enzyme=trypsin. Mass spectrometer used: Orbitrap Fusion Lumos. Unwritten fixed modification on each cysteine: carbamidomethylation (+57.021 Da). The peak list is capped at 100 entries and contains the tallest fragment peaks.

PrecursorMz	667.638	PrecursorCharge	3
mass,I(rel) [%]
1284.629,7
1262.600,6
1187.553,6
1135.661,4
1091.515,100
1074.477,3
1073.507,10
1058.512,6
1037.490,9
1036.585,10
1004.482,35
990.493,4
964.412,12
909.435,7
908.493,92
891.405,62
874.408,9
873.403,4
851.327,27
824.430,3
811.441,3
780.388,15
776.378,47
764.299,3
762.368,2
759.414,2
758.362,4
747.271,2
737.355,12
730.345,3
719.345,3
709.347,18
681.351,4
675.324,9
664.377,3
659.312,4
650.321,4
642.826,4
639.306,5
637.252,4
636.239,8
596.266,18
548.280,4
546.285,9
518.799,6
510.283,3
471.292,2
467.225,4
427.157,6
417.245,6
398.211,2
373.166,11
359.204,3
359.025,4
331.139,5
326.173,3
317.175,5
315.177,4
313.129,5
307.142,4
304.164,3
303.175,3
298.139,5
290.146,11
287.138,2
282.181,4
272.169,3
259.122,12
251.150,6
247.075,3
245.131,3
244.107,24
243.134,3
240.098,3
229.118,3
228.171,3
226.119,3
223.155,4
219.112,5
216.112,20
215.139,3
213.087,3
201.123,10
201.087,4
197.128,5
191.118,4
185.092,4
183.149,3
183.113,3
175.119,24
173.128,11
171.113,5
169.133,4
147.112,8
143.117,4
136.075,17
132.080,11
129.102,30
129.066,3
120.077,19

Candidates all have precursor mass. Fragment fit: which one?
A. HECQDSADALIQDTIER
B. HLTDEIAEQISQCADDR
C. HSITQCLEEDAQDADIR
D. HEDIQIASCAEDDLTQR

HLTDEIAEQISQCADDR, labeled B. Matched ions (b and y): 3 for A, 13 for B, 1 for C and 2 for D.

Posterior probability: 99%
Ion assignments: 175.12 y1, 223.16 a2, 251.15 b2, 290.15 y2, 467.23 b4, 596.27 b5, 636.24 y5, 681.35 a6, 709.35 b6, 747.27 y6-NH3, 764.30 y6, 780.39 b7, 851.33 y7, 909.44 b8, 964.41 y8, 1037.49 b9
Probable second peptide in the scan: GWSLDTEELER [z=2] - 244.11 b2, 304.16 y2, 331.14 b3, 417.25 y3, 546.29 y4, 776.38 y6, 891.41 y7, 1004.48 y8, 1091.52 y9